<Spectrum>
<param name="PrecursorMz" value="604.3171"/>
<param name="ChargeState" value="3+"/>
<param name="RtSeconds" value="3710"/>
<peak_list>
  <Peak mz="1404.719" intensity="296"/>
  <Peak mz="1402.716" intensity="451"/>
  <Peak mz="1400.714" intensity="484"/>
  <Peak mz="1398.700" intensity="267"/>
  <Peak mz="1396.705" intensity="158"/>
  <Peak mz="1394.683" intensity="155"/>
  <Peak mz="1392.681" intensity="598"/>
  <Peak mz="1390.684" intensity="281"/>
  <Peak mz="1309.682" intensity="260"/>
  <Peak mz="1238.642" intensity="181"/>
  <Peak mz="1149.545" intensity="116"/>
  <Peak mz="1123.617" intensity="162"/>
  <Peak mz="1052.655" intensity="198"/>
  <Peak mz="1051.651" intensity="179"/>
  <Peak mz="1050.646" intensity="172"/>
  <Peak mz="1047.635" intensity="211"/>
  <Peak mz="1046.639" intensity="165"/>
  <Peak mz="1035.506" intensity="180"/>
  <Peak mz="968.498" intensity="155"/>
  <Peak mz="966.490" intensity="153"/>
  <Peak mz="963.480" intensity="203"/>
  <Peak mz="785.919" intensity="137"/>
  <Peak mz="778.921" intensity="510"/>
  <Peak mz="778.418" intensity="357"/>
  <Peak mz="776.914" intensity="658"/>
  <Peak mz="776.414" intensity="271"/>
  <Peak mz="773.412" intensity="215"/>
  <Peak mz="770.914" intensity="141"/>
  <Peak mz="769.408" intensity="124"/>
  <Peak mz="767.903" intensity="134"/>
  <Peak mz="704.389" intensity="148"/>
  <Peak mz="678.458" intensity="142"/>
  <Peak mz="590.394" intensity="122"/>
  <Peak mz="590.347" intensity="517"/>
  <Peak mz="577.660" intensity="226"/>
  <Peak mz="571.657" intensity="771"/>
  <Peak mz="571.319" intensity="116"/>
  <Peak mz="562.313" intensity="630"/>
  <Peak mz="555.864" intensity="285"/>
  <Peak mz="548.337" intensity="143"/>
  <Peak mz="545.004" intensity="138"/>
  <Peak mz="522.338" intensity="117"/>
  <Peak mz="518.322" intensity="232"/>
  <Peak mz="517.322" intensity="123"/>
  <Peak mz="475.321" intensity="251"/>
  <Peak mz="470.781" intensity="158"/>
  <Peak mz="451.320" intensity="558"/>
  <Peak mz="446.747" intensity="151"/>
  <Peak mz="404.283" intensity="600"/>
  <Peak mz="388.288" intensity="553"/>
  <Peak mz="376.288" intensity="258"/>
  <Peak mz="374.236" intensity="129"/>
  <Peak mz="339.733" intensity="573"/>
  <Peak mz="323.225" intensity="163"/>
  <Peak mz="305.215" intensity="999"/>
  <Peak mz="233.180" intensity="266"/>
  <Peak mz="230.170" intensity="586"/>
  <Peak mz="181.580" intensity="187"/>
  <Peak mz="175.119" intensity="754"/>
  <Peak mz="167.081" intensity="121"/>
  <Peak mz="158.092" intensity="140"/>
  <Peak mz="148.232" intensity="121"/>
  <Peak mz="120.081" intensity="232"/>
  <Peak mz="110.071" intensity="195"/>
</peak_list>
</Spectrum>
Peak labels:
- y1+, 175.119
- y3+, 678.458
- y3++, 339.733
- y5++, 470.781
- b1+, 404.283
- b2+, 475.321
- b3+, 590.347
- b4+, 704.389
- y1-NH3+, 158.092
- y2-NH3+, 590.394
- y7-H3PO4+, 1123.617
- y7-H3PO4++, 562.313
- y8-H3PO4+, 1238.642
- y9-H3PO4+, 1309.682
- b5-H3PO4+, 773.412
- b7-H3PO4+, 1035.506
- a1+, 376.288
- prec-H3PO4+++, 571.657
- immonium F, 120.081
- intact tag, 305.215
Candidate sequences:
* [+304.2071]-VADNS[+79.9663]FDAK[+304.2071]R (0.99)
PTMs: a TMTpro tag on the N-terminus, phosphorylation on S5 and a TMTpro tag on K9
Elemental formula: C63[13C]14H126N17[15N]4O26P
Error: +1.3 ppm
Cleavages seen: 7 of 9
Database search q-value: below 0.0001
Source protein: Nucleolar and coiled-body phosphoprotein 1 (NOLC1, Q14978)
Species: Homo sapiens
Order not fixed by the main ion series: F6-D7, A8-K9

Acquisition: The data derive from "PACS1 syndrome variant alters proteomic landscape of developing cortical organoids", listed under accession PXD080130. The sample under study is from Homo sapiens. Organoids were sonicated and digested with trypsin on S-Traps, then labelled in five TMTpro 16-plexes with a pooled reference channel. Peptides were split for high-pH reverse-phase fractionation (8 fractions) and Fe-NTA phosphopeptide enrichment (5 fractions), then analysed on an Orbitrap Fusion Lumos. Sample conditions: material: cortical organoids. The sample was digested using trypsin. How were the spectra acquired? On Orbitrap Fusion Lumos, using HCD.